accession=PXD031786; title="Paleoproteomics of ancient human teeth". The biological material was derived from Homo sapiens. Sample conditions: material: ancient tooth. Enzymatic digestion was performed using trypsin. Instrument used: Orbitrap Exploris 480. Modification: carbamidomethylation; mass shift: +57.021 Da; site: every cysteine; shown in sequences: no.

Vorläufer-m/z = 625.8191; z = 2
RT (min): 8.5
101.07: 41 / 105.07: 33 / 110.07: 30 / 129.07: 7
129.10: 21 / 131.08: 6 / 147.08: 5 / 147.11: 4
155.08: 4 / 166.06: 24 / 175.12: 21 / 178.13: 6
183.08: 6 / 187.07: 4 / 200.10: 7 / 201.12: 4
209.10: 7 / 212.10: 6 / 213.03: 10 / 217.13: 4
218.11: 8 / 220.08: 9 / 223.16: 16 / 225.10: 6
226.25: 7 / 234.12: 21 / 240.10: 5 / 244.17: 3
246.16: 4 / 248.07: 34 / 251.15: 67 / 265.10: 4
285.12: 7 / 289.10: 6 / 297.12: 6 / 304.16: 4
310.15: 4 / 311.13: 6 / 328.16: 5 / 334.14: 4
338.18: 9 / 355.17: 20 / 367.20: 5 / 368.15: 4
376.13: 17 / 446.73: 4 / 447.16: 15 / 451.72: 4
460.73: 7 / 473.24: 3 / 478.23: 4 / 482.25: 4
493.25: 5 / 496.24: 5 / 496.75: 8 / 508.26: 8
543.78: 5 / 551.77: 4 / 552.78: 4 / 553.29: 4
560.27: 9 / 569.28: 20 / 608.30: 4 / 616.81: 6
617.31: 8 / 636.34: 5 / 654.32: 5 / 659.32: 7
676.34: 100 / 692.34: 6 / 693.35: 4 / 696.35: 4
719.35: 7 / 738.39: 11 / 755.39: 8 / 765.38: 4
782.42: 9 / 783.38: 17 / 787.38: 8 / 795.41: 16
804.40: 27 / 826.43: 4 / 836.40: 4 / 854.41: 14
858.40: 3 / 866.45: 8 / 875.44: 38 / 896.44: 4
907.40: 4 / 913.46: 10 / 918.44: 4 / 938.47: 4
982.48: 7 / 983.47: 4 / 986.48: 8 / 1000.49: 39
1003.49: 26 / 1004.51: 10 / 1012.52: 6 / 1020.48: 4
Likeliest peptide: LHSMKEGIHAQ (secure, 99%)
Modifications: none
Molecular formula: C53H87N17O16S
Bond coverage: 9 of 10
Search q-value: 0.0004
Species: Bos taurus
Neutral mass: 1249.624 Da
Peptide ends: one end was not made by the enzyme
Identified fragments: immonium Q 101.07; immonium H 110.07; y1-18 129.07; y1 147.08; y2-18 200.10; y2 218.11; a2 223.16; b2 251.15; b3 338.18; y3 355.17; y5-17 508.26; b10-18^2 543.78; b10^2 552.78; y10-18^2 560.27; y10^2 569.28; precursor-18^2 616.81; precursor-17^2 617.31; y6 654.32; a7 755.39; b7-18 765.38; y7 782.42; b7 783.38; y8-17 896.44; y8 913.46; y9-18 982.48; y9-17 983.47; y9 1000.49